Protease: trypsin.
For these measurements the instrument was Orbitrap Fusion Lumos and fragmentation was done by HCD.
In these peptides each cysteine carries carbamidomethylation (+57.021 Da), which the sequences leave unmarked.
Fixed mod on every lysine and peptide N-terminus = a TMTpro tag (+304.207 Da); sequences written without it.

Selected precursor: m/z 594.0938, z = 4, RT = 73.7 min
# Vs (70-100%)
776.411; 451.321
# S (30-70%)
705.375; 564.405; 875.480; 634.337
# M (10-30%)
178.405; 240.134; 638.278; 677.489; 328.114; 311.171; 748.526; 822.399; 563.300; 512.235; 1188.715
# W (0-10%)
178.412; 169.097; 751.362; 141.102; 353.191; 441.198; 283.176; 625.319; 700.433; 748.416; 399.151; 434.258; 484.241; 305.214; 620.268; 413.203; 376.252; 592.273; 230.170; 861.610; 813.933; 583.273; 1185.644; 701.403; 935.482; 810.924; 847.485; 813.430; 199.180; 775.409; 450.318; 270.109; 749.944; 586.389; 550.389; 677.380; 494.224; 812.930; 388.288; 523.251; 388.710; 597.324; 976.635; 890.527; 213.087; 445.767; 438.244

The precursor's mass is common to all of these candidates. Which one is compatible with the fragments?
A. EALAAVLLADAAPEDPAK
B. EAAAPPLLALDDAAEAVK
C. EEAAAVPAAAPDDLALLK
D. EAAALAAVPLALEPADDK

C, that is, EEAAAVPAAAPDDLALLK. Counting the matched b and y ions gives 2 for A, 3 for B, 15 for C and 2 for D.

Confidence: 99%
Peak annotations:
mz,ion
141.102,internal PA-CO
169.097,internal PA
213.087,internal PD
240.134,internal PAA
305.214,whole tag
311.171,internal PAAA
328.114,internal PDD
399.151,internal APDD
434.258,b1
441.198,internal PDDL
451.321,y1
512.235,internal PDDLA
523.251,internal PAAAPD
563.300,b2
564.405,y2
625.319,internal PDDLAL
634.337,b3
677.380,a4
677.489,y3
705.375,b4
748.416,a5
748.526,y4
749.944,y12^2+
776.411,b5
847.485,a6
861.610,y5
875.480,b6
976.635,y6
1185.644,b10
1188.715,y8